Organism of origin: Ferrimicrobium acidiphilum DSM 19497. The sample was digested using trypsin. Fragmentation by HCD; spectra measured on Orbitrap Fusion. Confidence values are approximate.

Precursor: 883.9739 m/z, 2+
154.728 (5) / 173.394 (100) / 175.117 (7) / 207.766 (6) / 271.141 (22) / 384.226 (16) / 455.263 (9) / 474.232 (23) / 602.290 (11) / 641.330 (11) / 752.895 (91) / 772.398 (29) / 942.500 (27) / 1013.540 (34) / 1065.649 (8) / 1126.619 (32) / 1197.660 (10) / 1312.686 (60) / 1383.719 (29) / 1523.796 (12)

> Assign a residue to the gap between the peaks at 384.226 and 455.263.
Between the peaks lies a gap of 71.037, matching alanine (A), for which the residue mass is 71.037.

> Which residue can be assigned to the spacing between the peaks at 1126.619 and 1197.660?
Gap of 71.041 observed, consistent with residue mass 71.037 for alanine (A).

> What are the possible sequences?
AAQLAN(+0.98)ALAGIGIQPSDR
Assignment confidence: 0.99
Next best: nothing close

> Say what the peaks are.
y13 = 1312.686; y10 = 1013.540; y11 = 1126.619; y7 = 772.398; y14 = 1383.719; y9 = 942.500; y4 = 474.232; b3 = 271.141; b4 = 384.226; b7 = 641.330; y5 = 602.290; y12 = 1197.660; b5 = 455.263; y1 = 175.117